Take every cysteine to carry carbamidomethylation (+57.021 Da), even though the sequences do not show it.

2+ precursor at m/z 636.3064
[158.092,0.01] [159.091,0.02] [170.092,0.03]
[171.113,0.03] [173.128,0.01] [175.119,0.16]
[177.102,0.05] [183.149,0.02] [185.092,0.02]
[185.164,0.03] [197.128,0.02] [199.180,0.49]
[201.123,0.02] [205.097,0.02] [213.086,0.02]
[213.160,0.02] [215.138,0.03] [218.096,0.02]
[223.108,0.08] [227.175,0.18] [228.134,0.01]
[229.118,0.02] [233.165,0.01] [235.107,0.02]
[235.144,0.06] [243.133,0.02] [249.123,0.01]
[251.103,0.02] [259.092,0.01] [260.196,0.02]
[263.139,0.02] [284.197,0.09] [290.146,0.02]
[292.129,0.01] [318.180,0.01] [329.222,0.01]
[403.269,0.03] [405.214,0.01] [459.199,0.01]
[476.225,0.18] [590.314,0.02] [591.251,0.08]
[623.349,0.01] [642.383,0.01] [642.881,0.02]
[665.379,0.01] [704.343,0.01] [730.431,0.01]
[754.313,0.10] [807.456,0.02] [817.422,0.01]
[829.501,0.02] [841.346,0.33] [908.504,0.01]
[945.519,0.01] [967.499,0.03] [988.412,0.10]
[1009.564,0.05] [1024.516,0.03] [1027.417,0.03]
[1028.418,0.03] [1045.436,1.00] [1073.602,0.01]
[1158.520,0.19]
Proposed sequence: ILGFSYDWDR [high, 99%]
Formula: C60H82N14O17
Mass error: +0.0 ppm
Bonds covered: 9 of 9
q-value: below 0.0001
Protein: Leucine--tRNA ligase subunit alpha (leuS, O66680)
Residues: 113-122
Organism: Aquifex aeolicus
Annotation:
[158.092,0.01](y1-NH3) [159.091,0.02](immonium W) [170.092,0.03](?)
[171.113,0.03](int LG) [173.128,0.01](?) [175.119,0.16](y1)
[177.102,0.05](int GF-CO) [183.149,0.02](?) [185.092,0.02](?)
[185.164,0.03](?) [197.128,0.02](?) [199.180,0.49](a2)
[201.123,0.02](?) [205.097,0.02](int GF) [213.086,0.02](?)
[213.160,0.02](?) [215.138,0.03](?) [218.096,0.02](?)
[223.108,0.08](int SY-CO) [227.175,0.18](b2) [228.134,0.01](?)
[229.118,0.02](?) [233.165,0.01](?) [235.107,0.02](int FS)
[235.144,0.06](?) [243.133,0.02](?) [249.123,0.01](?)
[251.103,0.02](int SY) [259.092,0.01](?) [260.196,0.02](?)
[263.139,0.02](?) [284.197,0.09](b3) [290.146,0.02](y2)
[292.129,0.01](int GFS) [318.180,0.01](int LGF) [329.222,0.01](?)
[403.269,0.03](?) [405.214,0.01](int LGFS) [459.199,0.01](y3-NH3)
[476.225,0.18](y3) [590.314,0.02](?) [591.251,0.08](y4)
[623.349,0.01](?) [642.383,0.01](?) [642.881,0.02](?)
[665.379,0.01](?) [704.343,0.01](?) [730.431,0.01](?)
[754.313,0.10](y5) [807.456,0.02](?) [817.422,0.01](?)
[829.501,0.02](?) [841.346,0.33](y6) [908.504,0.01](?)
[945.519,0.01](?) [967.499,0.03](?) [988.412,0.10](y7)
[1009.564,0.05](?) [1024.516,0.03](?) [1027.417,0.03](y8-H2O)
[1028.418,0.03](y8-NH3) [1045.436,1.00](y8) [1073.602,0.01](?)
[1158.520,0.19](y9)

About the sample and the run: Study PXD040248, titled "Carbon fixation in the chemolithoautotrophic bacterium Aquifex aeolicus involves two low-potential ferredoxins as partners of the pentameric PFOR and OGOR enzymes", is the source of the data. Sample from Aquifex aeolicus. Conditions of this sample: strain: VF5; material: cells; medium: SME mineral medium with thiosulfate under H2/CO2; time: late exponential phase; extract: total protein extract (5% SDS), S-Trap digestion. Digested with trypsin. Mass spectrometer: Q Exactive. Fragmentation method: HCD.